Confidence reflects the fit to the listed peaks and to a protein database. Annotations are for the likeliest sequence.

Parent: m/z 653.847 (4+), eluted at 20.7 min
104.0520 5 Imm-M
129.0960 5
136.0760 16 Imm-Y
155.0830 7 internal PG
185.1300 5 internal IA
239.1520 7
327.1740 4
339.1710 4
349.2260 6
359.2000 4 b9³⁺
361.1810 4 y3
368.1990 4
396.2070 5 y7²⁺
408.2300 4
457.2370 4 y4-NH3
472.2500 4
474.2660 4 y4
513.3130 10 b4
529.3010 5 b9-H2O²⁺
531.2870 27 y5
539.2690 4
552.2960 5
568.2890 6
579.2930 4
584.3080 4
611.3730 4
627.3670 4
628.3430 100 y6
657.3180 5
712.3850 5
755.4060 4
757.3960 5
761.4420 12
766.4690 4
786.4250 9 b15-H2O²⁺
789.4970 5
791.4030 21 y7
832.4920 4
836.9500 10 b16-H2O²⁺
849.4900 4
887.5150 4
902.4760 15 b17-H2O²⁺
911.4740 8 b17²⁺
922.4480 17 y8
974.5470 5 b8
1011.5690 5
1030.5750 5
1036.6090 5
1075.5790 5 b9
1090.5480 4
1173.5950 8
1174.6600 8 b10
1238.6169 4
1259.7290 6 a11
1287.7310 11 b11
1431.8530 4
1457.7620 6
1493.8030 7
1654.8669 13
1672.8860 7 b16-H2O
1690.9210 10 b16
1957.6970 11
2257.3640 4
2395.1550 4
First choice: IRKDLYANTVLSGGTTMYPGIADR
Est. probability: 99%
Modified residues: none
Chemical formula: C114H186N32O36S
Theoretical neutral mass: 2611.3428 Da
Explained intensity: 62%
Measured neutral mass: 2611.359 Da
Stretches of unproven order: I1-D4, L5-N8, S12-T16, A22-R24

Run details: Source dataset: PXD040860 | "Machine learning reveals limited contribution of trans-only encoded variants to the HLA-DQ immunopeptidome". Origin (species): Homo sapiens. Conditions of this sample: run type: fraction series; strain: IHW09013; material: HLA-homozygous B lymphoblastoid cells; medium: RPMI with 15% fetal bovine serum and sodium pyruvate; extract: HLA-DQ-bound peptides (SPVL3 antibody affinity eluate); fraction: RP-HPLC fraction 22. The peptides were measured without protease digestion. The instrument in this experiment was TripleTOF 5600.